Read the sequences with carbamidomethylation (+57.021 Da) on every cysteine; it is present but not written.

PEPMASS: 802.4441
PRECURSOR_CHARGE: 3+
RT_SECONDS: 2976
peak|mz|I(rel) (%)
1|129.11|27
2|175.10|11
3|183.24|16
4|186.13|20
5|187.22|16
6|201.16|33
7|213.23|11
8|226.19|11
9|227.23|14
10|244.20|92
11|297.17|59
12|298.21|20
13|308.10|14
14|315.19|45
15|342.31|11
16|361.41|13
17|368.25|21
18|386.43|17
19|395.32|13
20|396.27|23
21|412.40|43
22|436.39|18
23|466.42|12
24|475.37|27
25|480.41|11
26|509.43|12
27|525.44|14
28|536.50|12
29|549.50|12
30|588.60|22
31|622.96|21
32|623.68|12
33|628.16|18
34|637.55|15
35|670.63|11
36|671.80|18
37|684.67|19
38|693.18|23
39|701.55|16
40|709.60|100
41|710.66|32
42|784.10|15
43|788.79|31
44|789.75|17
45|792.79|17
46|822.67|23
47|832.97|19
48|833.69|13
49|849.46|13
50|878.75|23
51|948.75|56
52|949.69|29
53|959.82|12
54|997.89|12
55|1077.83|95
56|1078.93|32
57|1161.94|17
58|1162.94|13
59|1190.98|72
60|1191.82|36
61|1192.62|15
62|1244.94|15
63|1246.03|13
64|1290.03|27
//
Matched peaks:
y2 +PK: 244.20
y3 +A: 315.19
y4 +P: 412.40
y7 +PAE: 709.60
y8 +L: 822.67
y9 +H: 959.82
y9++: 480.41
y12 +PST: 1244.94
y12++: 622.96
y20+++: 693.18
b2 +AE: 201.16
b6: 637.55
b8 +KL: 878.75
b11 +PSV: 1161.94
b15++: 792.79
b16++ +L: 849.46
b19++ +PAE: 997.89
y2-H2O: 226.19
y2-NH3: 227.23
y3-H2O: 297.17
y4-NH3: 395.32
b2-H2O: 183.24
y7 isotope: 710.66
b11 isotope: 1162.94
y12 isotope: 1246.03
Proposed sequence: AEEPPIKLPSVPSTHLPAEPAPK (0.90)
PTMs: none
Chemical formula: C110H177N27O33
Monoisotopic mass: 2404.3002 Da
Intensity explained: 44%
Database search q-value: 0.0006
From protein: Charged multivesicular body protein 4A (CHMP4A, A0A8D0NNW3)
Residues: 184-206
Species: Sus scrofa
Order not shown by the fragments: A1-E2, P4-I6, K7-L8, P9-V11, P12-T14, P17-E19, P22-K23

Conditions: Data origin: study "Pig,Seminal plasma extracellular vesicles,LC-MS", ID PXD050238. Derived from Sus scrofa domesticus. Extracellular vesicles isolated from seminal plasma by differential ultracentrifugation and 0.22 µm filtration; lysed in 8 M urea, reduced, alkylated, trypsin-digested by FASP; C18 nano-LC with 12-step separation on Orbitrap Fusion, data-dependent MS/MS. Sample details: strain: Yorkshire; material: seminal plasma extracellular vesicles; extract: ultracentrifugation-isolated vesicles, urea lysis, FASP trypsin digest. Digestion was done with trypsin. Instrument used: Orbitrap Fusion. Fragmentation used: HCD. Expect fragment mass errors of up to 0.5 m/z.